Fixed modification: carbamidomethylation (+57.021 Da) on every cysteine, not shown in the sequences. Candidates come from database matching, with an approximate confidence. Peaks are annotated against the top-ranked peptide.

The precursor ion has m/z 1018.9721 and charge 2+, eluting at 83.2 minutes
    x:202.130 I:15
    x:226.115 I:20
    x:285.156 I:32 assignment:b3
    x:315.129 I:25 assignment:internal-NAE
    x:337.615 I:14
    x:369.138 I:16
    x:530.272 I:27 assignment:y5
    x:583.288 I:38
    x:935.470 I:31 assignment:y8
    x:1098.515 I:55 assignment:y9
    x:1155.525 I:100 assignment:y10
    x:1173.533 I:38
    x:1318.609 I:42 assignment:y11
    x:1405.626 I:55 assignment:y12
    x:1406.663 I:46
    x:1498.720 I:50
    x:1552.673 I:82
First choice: AVNAEFSYGYEYLGNSPR
Match probability: 90%
PTMs: none
Elemental formula: C92H129N23O30
Calculated mass: 2035.9276 Da
Precursor mass error: +1.0 ppm
Explained intensity: 54%
Bond coverage: 7 of 17
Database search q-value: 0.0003
Protein: AAA+ ATPase domain-containing protein (g.12334, A0A1B6F3E5)

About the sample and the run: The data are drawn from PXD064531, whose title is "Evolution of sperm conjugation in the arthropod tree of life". Recorded for this sample: organism: Cuerna striata; material: spermatostyles (pooled from several males); extract: SDS-PAGE gel slice, in-gel tryptic digest; fraction: gel slice 3. Peptides were produced with trypsin as the protease. The mass spectrometer was Orbitrap Fusion Lumos.